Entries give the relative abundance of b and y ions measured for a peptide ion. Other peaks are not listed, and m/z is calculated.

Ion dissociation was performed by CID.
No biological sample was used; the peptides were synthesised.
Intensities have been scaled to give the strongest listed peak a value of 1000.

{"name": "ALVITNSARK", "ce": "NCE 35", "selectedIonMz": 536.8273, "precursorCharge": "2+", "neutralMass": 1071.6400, "mz": [185.128,284.197,303.214,338.690,374.251,395.233,397.281,444.767,461.283,463.775,498.329,501.309,575.326,676.374,699.404,789.458,888.526,926.542], "intensity": [250,360,30,80,50,360,60,1000,90,20,100,150,280,770,10,550,200,80], "ion": ["b2+","b3+","y2+","y6++","y3+","y7++","b4+","y8++","y4+","b9++","b5+","y9++","y5+","y6+","b7+","y7+","y8+","b9+"]}

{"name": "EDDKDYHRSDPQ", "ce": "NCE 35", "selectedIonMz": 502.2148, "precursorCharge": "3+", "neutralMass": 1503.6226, "mz": [147.076,244.129,245.077,370.178,451.709,452.178,488.199,509.223,530.228,573.744,602.289,603.226,631.258,679.784,688.297], "intensity": [24,549,49,24,732,390,24,24,24,49,37,232,1000,85,49], "ion": ["y1+","y2+","b2+","y6++","y7++","b7++","b4+","y8++","b8++","b9++","y5+","b5+","b10++","b11++","y11++"]}

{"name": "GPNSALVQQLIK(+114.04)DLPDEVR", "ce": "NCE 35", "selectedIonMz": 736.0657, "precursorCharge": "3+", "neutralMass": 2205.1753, "mz": [269.124,274.187,356.156,364.701,403.230,427.194,518.257,540.278,543.283,599.825,615.310,639.346,656.367,682.388,720.396,728.394,739.902,767.405,784.426,796.444,833.960,843.421,890.502,895.463,902.484,926.020,967.005,969.536,1008.547,1016.539,1026.558,1075.084,1085.559,1121.631,1198.643], "intensity": [20,60,60,10,60,30,50,70,190,160,1000,110,70,90,60,110,20,70,100,160,150,340,200,80,50,190,30,100,140,30,50,10,150,180,40], "ion": ["b3+","y2+","b4+","y6++","y3+","b5+","y4+","b6+","y8++","y9++","y5+","b7+","y10++","b12++","y11++","y6+","b13++","b8+","y12++","b14++","y13++","y7+","y14++","b9+","b16++","y15++","b17++","y16++","b10+","b18++","y17++","y18++","y8+","b11+","y9+"]}

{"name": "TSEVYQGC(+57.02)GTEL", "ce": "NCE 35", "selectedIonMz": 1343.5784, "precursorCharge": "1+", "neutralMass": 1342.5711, "mz": [579.244,580.261,636.266,708.320,764.324,765.341,925.372,927.388,982.393,1026.456,1083.441,1155.499,1212.484,1242.531], "intensity": [70,30,260,110,310,110,250,580,110,140,400,80,1000,10], "ion": ["y5+","b5+","y6+","b6+","y7+","b7+","b8+","y8+","b9+","y9+","b10+","y10+","b11+","y11+"]}

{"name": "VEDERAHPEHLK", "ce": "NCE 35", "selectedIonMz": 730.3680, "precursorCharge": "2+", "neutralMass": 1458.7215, "mz": [260.197,397.256,467.723,473.188,494.278,526.298,532.244,558.799,600.773,616.313,623.351,629.289,657.315,680.834,700.326,760.410,831.447,837.385,934.438,987.548,1063.480,1200.539,1313.623], "intensity": [20,150,20,40,160,40,20,270,480,220,540,100,500,50,140,70,60,1000,30,20,240,90,10], "ion": ["y2+","y3+","b8++","b4+","y8++","y4+","b9++","y9++","b10++","y10++","y5+","b5+","b11++","y11++","b6+","y6+","y7+","b7+","b8+","y8+","b9+","b10+","b11+"]}

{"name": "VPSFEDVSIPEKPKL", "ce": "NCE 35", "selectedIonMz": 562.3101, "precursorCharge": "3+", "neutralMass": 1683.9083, "mz": [197.128,243.176,260.197,284.160,356.224,357.250,412.766,431.229,456.282,485.345,505.816,614.387,627.851,664.840,675.298,701.385,711.440,713.367,744.901,774.367,777.414,793.427,824.524,861.399,911.556,974.483], "intensity": [50,50,30,40,640,60,40,140,40,80,160,50,90,40,140,110,1000,110,490,80,510,200,30,160,40,70], "ion": ["b2+","y4++","y2+","b3+","y6++","y3+","y7++","b4+","y8++","y4+","y9++","y5+","y11++","b12++","b6+","y12++","y6+","b13++","y13++","b7+","b14++","y14++","y7+","b8+","y8+","b9+"]}

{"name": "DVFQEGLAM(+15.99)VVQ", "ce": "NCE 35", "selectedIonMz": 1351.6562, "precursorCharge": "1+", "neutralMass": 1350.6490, "mz": [733.391,789.378,860.415,862.434,990.492,1007.450,1106.519,1137.561,1205.587,1236.629], "intensity": [20,70,160,20,70,290,770,40,1000,10], "ion": ["y7+","b7+","b8+","y8+","y9+","b9+","b10+","y10+","b11+","y11+"]}

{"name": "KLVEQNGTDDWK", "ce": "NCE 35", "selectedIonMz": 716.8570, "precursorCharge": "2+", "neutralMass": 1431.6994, "mz": [242.186,333.192,341.255,448.219,470.297,482.212,546.733,563.246,596.267,598.356,643.804,652.810,664.294,721.315,769.420,835.358,870.468,963.417,985.495,1092.459,1100.522,1191.528,1286.601,1304.612], "intensity": [20,470,40,110,40,20,10,50,10,30,20,30,20,20,10,130,30,70,210,190,1000,260,120,170], "ion": ["b2+","y2+","b3+","y3+","b4+","y8++","y9++","y4+","y10++","b5+","b11++","y11++","y5+","y6+","b7+","y7+","b8+","y8+","b9+","y9+","b10+","y10+","b11+","y11+"]}

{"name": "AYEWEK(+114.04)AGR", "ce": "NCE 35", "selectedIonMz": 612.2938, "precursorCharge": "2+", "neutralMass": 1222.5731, "mz": [175.119,232.140,235.108,303.178,337.683,364.150,430.722,495.244,545.315,550.230,576.775,674.358,679.272,860.437,921.410,989.480,992.447,1049.469], "intensity": [20,210,300,350,10,200,180,320,610,140,240,630,160,1000,180,420,180,70], "ion": ["y1+","y2+","b2+","y3+","y5++","b3+","y6++","y7++","y4+","b4+","y8++","y5+","b5+","y6+","b6+","y7+","b7+","b8+"]}

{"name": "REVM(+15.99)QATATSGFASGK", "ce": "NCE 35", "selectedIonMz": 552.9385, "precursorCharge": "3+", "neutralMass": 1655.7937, "mz": [204.134,291.166,330.660,362.203,366.179,377.690,385.219,413.209,416.703,452.221,463.733,502.745,509.272,532.255,566.293,648.306,653.325,660.313,683.825,727.341,731.350,754.373,755.851,825.410,832.398,903.435,926.458], "intensity": [83,167,208,83,708,83,83,42,417,333,125,708,250,292,1000,125,458,125,458,292,167,542,250,208,83,42,250], "ion": ["y2+","y3+","b5++","y4+","b6++","y8++","b3+","y9++","b7++","b8++","y10++","b9++","y5+","b4+","y6+","b12++","y7+","b5+","b13++","b14++","b6+","y8+","b15++","y9+","b7+","b8+","y10+"]}

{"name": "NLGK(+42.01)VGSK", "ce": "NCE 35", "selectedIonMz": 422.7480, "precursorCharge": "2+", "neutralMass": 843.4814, "mz": [228.134,234.145,285.156,291.166,365.727,390.235,455.261,554.330,560.340,611.351,617.362,698.383], "intensity": [270,20,20,60,60,80,40,30,40,10,1000,10], "ion": ["b2+","y2+","b3+","y3+","y7++","y4+","b4+","b5+","y5+","b6+","y6+","b7+"]}

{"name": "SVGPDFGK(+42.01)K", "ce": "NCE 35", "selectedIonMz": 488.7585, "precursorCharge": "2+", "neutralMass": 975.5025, "mz": [187.108,244.129,367.198,374.240,395.708,445.243,456.209,521.308,603.277,636.335,733.388,790.409,830.404], "intensity": [130,30,60,40,1000,20,30,50,10,10,90,660,30], "ion": ["b2+","b3+","y6++","y3+","y7++","y8++","b5+","y4+","b6+","y5+","y6+","y7+","b8+"]}

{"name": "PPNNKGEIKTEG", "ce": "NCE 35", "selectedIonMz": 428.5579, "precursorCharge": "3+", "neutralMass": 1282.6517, "mz": [195.113,276.150,304.661,306.130,309.156,367.190,369.182,423.199,434.225,488.259,489.772,540.296,545.280,547.309,551.294,593.807,604.817,608.315,676.351,733.373,737.358,850.442], "intensity": [56,11,33,67,33,33,67,178,89,22,244,56,211,222,200,1000,78,22,44,144,11,11], "ion": ["b2+","b5++","b6++","y3+","b3+","y7++","b7++","b4+","y4+","y9++","b9++","b10++","y10++","y5+","b5+","y11++","b11++","b6+","y6+","y7+","b7+","b8+"]}

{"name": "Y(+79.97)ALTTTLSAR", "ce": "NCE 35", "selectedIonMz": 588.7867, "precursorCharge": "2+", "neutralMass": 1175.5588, "mz": [175.119,246.156,315.074,333.188,375.211,428.158,431.753,446.272,529.206,547.320,630.253,648.367,731.301,749.415,844.385,862.499,931.417,933.536,1002.454], "intensity": [40,80,360,480,10,350,30,240,420,530,90,750,80,1000,220,330,50,20,70], "ion": ["y1+","y2+","b2+","y3+","y7++","b3+","y8++","y4+","b4+","y5+","b5+","y6+","b6+","y7+","b7+","y8+","b8+","y9+","b9+"]}